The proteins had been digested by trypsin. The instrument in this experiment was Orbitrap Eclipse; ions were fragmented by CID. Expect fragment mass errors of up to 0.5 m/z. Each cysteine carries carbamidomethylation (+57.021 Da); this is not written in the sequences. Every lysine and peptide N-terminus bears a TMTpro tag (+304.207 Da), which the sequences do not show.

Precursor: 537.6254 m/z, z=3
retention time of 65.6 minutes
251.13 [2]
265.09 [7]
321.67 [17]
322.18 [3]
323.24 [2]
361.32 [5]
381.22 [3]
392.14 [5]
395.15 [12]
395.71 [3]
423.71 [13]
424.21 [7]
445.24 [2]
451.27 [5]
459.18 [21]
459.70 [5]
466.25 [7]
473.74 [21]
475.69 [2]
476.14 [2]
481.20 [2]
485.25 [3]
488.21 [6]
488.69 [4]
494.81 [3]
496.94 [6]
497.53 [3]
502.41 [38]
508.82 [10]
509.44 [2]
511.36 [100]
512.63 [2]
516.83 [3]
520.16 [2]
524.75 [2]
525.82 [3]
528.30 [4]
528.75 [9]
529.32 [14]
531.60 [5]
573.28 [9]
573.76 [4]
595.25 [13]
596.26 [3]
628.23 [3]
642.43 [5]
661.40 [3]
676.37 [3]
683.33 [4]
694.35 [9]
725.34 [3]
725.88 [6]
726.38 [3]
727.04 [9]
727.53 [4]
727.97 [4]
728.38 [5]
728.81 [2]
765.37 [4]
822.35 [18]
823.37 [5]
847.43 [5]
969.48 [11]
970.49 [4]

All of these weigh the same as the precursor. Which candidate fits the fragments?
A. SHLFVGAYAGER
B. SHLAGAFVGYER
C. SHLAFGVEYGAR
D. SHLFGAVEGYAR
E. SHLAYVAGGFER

It's D: SHLFGAVEGYAR. Matched b and y fragment ions: 14 for A, 9 for B, 14 for C, 18 for D and 9 for E.

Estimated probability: 0.99
Marked peaks: 511.36 is b2-H2O+ | 459.18 is b6++ | 822.35 is y8+ | 321.67 is b3++ | 529.32 is b2+ | 423.71 is b5++ | 595.25 is y5+ | 395.15 is b4++ | 969.48 is y9+ | 508.82 is b7++ | 573.28 is b8++ | 694.35 is y6+ | 466.25 is y4+ | 823.37 is y8+ M+1 | 642.43 is b3+ | 970.49 is y9+ M+1 | 765.37 is y7+ | 683.33 is b10++ | 485.25 is y9++ | 596.26 is y5+ M+1